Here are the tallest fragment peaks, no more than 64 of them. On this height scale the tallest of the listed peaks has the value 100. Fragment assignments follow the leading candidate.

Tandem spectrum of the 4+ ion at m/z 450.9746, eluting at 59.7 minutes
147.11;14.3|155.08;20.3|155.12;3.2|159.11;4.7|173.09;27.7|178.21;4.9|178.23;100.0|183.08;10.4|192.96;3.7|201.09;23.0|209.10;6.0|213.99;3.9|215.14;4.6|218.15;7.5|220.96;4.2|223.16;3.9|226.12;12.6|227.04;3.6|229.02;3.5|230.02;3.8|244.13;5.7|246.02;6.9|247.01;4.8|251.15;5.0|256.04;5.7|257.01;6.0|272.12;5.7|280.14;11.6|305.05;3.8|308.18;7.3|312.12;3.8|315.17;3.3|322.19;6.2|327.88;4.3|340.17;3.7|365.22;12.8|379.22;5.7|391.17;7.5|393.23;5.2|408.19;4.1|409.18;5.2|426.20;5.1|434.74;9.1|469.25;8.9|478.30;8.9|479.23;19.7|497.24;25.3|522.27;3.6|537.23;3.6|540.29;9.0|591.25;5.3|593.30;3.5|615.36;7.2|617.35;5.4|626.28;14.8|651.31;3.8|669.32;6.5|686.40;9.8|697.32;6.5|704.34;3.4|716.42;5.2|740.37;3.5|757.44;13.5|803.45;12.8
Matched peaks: y1 147.11, y2 218.15, y3 365.22, y4 478.30, y5 615.36, y5²⁺ 308.18, y6 686.40, y7 757.44, y7²⁺ 379.22, b2 201.09, y8-H2O²⁺ 434.74, b2-H2O 183.08, b4-H2O 426.20, b5-H2O 497.24, b6-H2O 626.28, b7-H2O 697.32, a2 173.09, internal AEA 272.12, internal AAH 280.14, internal ADK 315.17, internal AHI 322.19, internal AAHI 393.23, internal EAAH 409.18
Peptide candidates:
* EADKAEAEAEAAHIFAK [0.99]
Molecular formula: C78H121N21O28
Theoretical neutral mass: 1799.8690 Da
Precursor error: +0.2 ppm
Share of listed intensity explained: 42%
Backbone bonds with an ion: 8 of 16
Protein match: Telomere repeat-binding factor 3 (TRB3, Q9M2X3)
Taxon: Arabidopsis thaliana

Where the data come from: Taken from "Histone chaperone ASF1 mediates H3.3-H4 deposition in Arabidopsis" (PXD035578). The sample was sourced from Arabidopsis thaliana. The study asks whether the Arabidopsis histone chaperone ASF1 works with the HIRA (H3.3) or CAF-1 (H3.1) deposition pathway. Immunoprecipitation-mass spectrometry of tagged ASF1A and ASF1B from inflorescences identified interacting proteins, alongside genetic, chromatin and transcriptomic analyses of asf1 mutants. Conditions of this sample: strain: Col-0; method: IP-MS, 140 min gradient, Orbitrap. The peptides result from digestion with trypsin. The fragmentation method was HCD.